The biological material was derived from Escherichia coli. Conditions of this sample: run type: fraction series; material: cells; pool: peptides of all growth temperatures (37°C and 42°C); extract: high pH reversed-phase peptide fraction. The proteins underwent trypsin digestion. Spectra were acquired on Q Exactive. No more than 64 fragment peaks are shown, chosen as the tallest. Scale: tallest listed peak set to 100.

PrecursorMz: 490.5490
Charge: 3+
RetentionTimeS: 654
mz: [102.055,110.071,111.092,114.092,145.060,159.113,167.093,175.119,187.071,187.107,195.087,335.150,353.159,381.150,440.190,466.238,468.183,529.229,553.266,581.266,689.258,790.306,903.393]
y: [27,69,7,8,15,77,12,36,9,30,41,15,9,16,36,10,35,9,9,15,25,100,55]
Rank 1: VSGEGHITC[Carbamidomethyl]GHC[Carbamidomethyl]R, probability 99%
Mods: carbamidomethylation on C9 and carbamidomethylation on C12 | Mass error: -3.3 ppm | Bonds covered: 7 of 12 | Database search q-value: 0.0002 | Protein: L-threonine 3-dehydrogenase (tdh, Q8XEJ1) | Organism: Escherichia coli | Order not fixed by the main ion series: V1-S2, G3-H6, G10-H11
Explained peaks: 102.055 immonium E | 110.071 immonium H | 145.060 internal-SG | 159.113 a2 | 167.093 internal-GH-CO | 175.119 y1 | 187.071 internal-GE | 187.107 b2 | 195.087 internal-GH | 335.150 y2 | 381.150 internal-GEGH | 529.229 y4 | 689.258 y5 | 790.306 y6 | 903.393 y7